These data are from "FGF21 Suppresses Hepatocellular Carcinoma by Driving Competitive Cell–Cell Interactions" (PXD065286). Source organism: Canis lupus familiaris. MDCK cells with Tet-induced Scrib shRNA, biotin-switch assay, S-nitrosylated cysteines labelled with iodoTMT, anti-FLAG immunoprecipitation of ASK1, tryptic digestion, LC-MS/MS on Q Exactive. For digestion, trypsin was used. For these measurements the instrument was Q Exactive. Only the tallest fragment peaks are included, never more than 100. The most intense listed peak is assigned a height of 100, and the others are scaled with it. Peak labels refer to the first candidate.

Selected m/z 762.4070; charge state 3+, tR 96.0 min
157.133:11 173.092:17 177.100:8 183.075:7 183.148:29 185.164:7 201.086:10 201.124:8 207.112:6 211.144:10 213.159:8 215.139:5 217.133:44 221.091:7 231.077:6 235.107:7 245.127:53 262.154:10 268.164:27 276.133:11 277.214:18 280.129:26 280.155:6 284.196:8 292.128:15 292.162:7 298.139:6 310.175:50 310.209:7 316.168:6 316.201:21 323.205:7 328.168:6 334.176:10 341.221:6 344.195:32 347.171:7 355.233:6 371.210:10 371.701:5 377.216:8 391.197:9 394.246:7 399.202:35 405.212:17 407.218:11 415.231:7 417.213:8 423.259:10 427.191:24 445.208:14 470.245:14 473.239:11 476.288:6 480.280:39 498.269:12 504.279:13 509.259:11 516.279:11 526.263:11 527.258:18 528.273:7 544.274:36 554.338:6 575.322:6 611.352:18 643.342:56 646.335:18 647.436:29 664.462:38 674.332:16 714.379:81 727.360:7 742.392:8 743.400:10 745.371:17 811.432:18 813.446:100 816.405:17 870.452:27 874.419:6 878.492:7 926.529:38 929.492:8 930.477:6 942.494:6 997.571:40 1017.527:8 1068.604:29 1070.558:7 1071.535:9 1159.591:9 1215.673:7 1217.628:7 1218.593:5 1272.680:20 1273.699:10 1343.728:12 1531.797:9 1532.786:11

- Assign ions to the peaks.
  173.09 a2+, 183.08 b2-H2O+, 183.15 int(PI-CO), 185.16 int(IV-CO), 201.09 b2+, 207.11 int(AY-CO), 211.14 int(PI), 213.16 int(IV), 217.13 int(PF-CO), 221.09 int(YG), 235.11 int(AY), 245.13 int(PF), 268.16 int(PIG), 276.13 int(AGF), 280.13 b3-H2O+, 284.20 int(AIV), 292.13 int(AYG), 292.16 y2-H2O+, 298.14 b3+, 310.18 y2+, 310.21 int(VPI), 334.18 int(VAY), 344.20 int(PFV), 347.17 int(AGFA), 355.23 int(AAIV), 391.20 int(VAYG), 399.20 int(PIGM), 405.21 int(AYGL), 415.23 int(APFV), 417.21 a4+, 423.26 y3+, 427.19 b4-H2O+, 445.21 b4+, 470.25 int(PIGMA), 480.28 y4+, 516.28 a5+, 526.26 b5-H2O+, 527.26 int(PIGMAG), 544.27 b5+, 611.35 int(PFVPIG), 643.34 y5+, 714.38 y6+, 811.43 b8+, 813.45 y7+, 926.53 y8+, 997.57 y9+, 1068.60 y10+, 1215.67 y11+, 1343.73 y13+, 1531.80 y15+

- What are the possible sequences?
  EAPFVPIGMAGFAAIVAYGLYK (0.99)

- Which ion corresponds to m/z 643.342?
  The peak at m/z 643.342 is the ion y5+, which here means the last 5 residues (YGLYK), charge 1+.